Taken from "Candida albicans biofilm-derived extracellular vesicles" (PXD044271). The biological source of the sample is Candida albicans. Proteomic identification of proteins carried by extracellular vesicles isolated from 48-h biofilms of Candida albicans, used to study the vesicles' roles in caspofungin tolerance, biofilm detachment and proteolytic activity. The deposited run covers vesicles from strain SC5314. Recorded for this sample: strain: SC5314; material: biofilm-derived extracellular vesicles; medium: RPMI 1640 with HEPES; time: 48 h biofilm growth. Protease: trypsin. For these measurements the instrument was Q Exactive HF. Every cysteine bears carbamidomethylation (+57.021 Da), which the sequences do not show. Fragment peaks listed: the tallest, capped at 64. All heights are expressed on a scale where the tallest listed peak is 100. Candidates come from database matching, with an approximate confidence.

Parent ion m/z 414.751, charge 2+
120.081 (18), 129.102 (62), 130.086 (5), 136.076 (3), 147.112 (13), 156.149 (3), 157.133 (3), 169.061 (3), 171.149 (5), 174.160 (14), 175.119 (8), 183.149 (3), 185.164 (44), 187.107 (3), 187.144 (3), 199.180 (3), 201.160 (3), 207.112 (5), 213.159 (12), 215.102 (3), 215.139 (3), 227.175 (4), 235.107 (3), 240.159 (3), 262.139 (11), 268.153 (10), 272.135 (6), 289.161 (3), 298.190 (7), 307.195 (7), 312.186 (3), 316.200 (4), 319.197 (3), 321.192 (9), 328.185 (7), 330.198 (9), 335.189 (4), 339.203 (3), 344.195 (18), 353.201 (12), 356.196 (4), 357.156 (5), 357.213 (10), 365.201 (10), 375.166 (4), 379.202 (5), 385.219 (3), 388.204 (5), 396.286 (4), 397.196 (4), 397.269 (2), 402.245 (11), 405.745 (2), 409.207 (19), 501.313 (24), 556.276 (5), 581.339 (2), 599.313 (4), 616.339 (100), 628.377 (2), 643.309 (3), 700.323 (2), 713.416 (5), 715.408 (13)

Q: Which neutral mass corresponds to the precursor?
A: Taking the proton mass 1.00728 off the m/z and then multiplying by 2 gives 827.487 Da.

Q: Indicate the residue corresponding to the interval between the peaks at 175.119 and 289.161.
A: The residue matching the gap of 114.042 is asparagine (N), residue mass 114.043.

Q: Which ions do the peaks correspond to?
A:
175.119 → y1 +R
289.161 → y2 +N
402.245 → y3 +I
501.313 → y4 +V
616.339 → y5 +D
715.408 → y6 +V
213.159 → b2 +LV
328.185 → b3 +D
272.135 → y2-NH3
385.219 → y3-NH3
599.313 → y5-NH3
185.164 → a2
405.745 → parent-H2O++

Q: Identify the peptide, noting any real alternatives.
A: LVDVINR, 99%

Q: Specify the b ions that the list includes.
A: b2 and b3.

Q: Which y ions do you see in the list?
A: y1, y2, y3, y4, y5 and y6.

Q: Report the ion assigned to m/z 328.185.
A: m/z 328.185 is labelled b3, which refers to the first 3 residues (LVD), charge 1+.

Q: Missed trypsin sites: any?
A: Missed sites: 0.